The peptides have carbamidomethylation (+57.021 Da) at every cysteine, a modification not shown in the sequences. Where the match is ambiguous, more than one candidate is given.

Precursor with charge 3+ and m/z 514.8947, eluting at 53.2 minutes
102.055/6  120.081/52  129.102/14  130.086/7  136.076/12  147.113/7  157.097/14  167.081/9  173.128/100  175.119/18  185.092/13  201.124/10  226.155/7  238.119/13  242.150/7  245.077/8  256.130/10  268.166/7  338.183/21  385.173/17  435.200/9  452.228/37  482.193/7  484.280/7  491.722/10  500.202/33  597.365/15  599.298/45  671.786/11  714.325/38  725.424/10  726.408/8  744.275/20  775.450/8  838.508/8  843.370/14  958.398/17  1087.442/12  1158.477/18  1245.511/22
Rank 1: SIPSAEDEDFNYR (near certain)
Modified residues: none | Molecular formula: C66H95N17O26 | Monoisotopic mass: 1541.6634 Da | Error: -0.7 ppm | Explained intensity: 80% | Backbone bonds with an ion: 11 of 12 | Order not shown by the fragments: S1-I2
Explained peaks:
102.055/6[imm(E)]  120.081/52[imm(F)]  129.102/14[n/a]  130.086/7[n/a]  136.076/12[imm(Y)]  147.113/7[n/a]  157.097/14[int PS-CO]  167.081/9[int PS-H2O]  173.128/100[a(2)]  175.119/18[y(1)]  185.092/13[int PS]  201.124/10[b(2)]  226.155/7[n/a]  238.119/13[int PSA-H2O]  242.150/7[n/a]  245.077/8[int ED]  256.130/10[int PSA]  268.166/7[n/a]  338.183/21[y(2)]  385.173/17[int PSAE]  435.200/9[y(3)-NH3]  452.228/37[y(3)]  482.193/7[n/a]  484.280/7[n/a]  491.722/10[n/a]  500.202/33[int PSAED]  597.365/15[n/a]  599.298/45[y(4)]  671.786/11[y(11) 2+]  714.325/38[y(5)]  725.424/10[n/a]  726.408/8[n/a]  744.275/20[n/a]  775.450/8[n/a]  838.508/8[n/a]  843.370/14[y(6)]  958.398/17[y(7)]  1087.442/12[y(8)]  1158.477/18[y(9)]  1245.511/22[y(10)]

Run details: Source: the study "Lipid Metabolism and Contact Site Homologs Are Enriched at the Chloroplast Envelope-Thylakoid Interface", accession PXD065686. The sample is from Lathyrus oleraceus. Experimental condition: material: chloroplast membrane fraction; extract: sucrose gradient membrane fraction, in-gel tryptic digest. Digestion enzyme: trypsin. Instrument = Orbitrap Eclipse.